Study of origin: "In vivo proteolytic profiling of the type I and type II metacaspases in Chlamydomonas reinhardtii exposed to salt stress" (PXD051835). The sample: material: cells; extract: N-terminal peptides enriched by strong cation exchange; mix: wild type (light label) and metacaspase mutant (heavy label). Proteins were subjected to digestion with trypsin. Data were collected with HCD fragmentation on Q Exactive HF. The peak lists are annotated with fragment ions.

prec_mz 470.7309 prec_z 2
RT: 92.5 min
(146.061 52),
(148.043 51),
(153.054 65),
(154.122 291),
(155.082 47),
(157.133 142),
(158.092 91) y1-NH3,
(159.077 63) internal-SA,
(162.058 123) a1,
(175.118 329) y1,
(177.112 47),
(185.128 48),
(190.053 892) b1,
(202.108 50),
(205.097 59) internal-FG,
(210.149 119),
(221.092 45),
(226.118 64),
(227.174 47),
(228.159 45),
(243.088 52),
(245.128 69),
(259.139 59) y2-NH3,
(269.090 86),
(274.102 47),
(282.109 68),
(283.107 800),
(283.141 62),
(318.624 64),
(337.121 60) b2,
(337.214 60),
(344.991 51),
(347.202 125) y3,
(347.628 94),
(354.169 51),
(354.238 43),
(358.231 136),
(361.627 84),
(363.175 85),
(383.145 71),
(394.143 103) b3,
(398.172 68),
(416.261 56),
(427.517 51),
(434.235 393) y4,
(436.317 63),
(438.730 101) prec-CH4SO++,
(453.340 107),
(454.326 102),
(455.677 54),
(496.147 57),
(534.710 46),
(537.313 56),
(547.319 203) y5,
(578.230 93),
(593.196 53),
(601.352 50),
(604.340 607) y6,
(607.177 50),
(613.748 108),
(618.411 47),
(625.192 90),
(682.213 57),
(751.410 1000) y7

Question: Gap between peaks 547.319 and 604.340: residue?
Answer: Gap: 57.021 | Match: glycine (G) | Residue mass: 57.021

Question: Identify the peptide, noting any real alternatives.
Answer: [+42.0106]-M[+15.9949]FGLSATR (firm)

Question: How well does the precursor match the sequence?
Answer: Against the calculated m/z of 470.7315, the error is -1.2 ppm.